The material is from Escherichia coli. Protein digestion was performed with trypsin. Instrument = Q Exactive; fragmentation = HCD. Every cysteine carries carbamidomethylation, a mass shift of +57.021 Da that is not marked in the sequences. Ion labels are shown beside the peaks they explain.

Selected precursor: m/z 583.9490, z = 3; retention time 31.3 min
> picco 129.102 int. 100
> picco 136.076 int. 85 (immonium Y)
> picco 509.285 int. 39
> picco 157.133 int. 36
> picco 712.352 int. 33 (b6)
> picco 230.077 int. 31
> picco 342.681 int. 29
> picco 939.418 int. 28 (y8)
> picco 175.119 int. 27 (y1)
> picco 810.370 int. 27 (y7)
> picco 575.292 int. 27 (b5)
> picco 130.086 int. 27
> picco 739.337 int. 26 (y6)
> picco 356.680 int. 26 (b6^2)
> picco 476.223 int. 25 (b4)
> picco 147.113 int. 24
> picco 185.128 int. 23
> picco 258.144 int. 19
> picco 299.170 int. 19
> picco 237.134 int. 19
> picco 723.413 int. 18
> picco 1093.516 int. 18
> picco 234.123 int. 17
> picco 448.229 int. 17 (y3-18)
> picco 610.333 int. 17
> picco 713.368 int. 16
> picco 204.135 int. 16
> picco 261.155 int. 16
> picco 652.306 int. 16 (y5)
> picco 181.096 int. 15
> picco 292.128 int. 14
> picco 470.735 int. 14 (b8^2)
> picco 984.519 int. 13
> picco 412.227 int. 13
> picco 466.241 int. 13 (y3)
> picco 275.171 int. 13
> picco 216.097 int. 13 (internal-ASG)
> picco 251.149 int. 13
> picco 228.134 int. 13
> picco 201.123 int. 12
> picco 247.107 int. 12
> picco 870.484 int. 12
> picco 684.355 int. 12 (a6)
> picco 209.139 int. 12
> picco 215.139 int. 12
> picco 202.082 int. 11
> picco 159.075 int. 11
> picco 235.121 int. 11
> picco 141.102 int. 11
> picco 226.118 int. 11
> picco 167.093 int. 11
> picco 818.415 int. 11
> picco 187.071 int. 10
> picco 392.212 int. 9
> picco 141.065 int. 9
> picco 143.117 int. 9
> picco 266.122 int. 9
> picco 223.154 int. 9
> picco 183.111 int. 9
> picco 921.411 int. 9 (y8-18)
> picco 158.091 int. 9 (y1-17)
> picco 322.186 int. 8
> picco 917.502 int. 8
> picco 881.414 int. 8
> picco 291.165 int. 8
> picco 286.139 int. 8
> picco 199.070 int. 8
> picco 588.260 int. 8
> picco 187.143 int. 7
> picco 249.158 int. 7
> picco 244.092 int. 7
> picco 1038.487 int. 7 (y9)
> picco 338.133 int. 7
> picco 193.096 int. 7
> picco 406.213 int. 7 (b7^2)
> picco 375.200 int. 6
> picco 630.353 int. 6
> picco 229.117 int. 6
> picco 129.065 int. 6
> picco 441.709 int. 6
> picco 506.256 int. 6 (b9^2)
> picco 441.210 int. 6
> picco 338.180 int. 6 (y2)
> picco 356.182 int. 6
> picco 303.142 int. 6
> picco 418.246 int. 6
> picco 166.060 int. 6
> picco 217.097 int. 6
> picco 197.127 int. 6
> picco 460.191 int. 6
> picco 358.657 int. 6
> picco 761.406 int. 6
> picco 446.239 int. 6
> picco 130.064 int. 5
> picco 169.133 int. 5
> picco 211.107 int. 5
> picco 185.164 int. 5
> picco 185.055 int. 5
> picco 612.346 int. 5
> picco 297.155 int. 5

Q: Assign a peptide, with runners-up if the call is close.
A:
- [-17.0265]-QNLHVHVEASGEQYR - confident
Probably co-isolated: ALNFLTPHQK/2 at m/z 584.83, with 147.113 [y1], 185.128 [b2], 275.171 [y2], 299.170 [b3], 412.227 [y3], 446.239 [b4], 509.285 [y4], 610.333 [y5], 723.413 [y6], 870.484 [y7]